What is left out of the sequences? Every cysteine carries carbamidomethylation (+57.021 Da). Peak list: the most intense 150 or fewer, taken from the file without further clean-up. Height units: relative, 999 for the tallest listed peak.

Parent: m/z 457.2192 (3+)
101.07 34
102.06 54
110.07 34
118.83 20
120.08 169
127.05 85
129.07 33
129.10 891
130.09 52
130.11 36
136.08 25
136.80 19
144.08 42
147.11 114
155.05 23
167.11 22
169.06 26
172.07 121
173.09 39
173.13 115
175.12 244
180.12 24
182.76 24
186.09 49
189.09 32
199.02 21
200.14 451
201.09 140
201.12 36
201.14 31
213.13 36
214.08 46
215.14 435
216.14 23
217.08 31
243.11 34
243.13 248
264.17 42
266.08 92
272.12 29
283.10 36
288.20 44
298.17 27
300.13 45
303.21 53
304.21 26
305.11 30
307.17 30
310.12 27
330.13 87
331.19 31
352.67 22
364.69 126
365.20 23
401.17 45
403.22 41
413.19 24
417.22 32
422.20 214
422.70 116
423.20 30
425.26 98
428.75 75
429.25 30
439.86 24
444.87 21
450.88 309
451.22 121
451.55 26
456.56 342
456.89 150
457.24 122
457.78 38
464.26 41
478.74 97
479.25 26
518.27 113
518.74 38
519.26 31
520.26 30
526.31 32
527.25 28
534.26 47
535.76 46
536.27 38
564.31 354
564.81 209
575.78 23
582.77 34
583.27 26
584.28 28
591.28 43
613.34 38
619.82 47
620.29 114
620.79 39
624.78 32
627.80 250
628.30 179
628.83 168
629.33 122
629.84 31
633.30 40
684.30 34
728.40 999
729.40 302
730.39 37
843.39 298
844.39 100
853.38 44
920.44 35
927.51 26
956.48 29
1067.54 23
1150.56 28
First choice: NGQNIDDSTHIR
Assignment confidence: almost certain
Chemical formula: C54H88N20O22
Theoretical neutral mass: 1368.6382 Da
Precursor mass error: -1.8 ppm
Share of listed intensity explained: 20%
Cleavages seen: 10 of 11
Protein: non-specific serine/threonine protein kinase (PSYICH_LOCUS4557, A0A9P0CR31)
Organism: Psylliodes chrysocephalus
Neutral mass: 1368.636 Da
Residues the ladder does not order: N1-G2
Ions assigned:
175.12,y1
288.20,y2
425.26,y3
213.13,y3++
526.31,y4
613.34,y5
307.17,y5++
364.69,y6++
843.39,y7
422.20,y7++
956.48,y8
478.74,y8++
535.76,y9++
172.07,b2
300.13,b3
527.25,b5
298.17,y5-H2O++
413.19,y7-H2O++
591.28,y10-NH3++
155.05,b2-NH3
283.10,b3-NH3
144.08,a2
101.07,imm Q
110.07,imm H
365.20,y6++ isotope
422.70,y7++ isotope
423.20,y7++ 2nd isotope
479.25,y8++ isotope
536.27,y9++ isotope
844.39,y7 isotope

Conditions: Origin (species): Psylliodes chrysocephalus. Experimental condition: material: whole body, adult females (pool of 4). Proteins were cut into peptides with trypsin. Mass spectrometer: Q Exactive. Fragmentation method: HCD.